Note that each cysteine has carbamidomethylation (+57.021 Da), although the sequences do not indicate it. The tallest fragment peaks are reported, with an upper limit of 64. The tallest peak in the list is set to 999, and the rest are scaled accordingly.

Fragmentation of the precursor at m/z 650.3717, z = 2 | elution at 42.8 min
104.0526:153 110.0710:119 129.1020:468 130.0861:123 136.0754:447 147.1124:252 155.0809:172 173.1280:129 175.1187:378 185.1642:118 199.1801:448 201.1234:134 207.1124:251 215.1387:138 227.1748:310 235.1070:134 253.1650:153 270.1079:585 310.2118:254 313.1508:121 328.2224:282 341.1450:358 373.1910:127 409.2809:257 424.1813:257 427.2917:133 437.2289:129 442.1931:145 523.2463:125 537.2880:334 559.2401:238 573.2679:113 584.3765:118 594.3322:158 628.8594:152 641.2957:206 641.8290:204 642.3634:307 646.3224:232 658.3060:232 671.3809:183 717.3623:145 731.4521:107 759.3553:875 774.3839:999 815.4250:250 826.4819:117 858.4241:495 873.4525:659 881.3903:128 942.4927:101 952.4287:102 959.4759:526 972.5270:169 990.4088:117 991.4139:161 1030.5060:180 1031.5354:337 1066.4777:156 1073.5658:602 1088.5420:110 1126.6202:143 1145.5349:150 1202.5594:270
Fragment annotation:
147.1124 → y1 +K
646.3224 → y6
717.3623 → y7 +A
774.3839 → y8 +G
873.4525 → y9 +V
437.2289 → y9++
972.5270 → y10 +V
1073.5658 → y11 +T
537.2880 → y11++
227.1748 → b2 +II
328.2224 → b3 +T
427.2917 → b4 +V
129.1020 → y1-H2O
130.0861 → y1-NH3
310.2118 → b3-H2O
409.2809 → b4-H2O
199.1801 → a2
Candidates, best first: {"IITVVGAGGNRDK": "high"}
Modified residues: none; Elemental formula: C55H98N18O18; Calculated mass: 1298.7306 Da; Mass error: -1.4 ppm; Bond coverage: 7 of 12; Residues the ladder does not order: G8-D12

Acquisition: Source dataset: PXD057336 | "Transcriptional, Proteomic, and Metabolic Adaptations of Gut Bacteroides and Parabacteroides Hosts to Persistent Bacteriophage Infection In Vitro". The protease here was trypsin. Fragmentation: HCD; instrument: Orbitrap Exploris 480.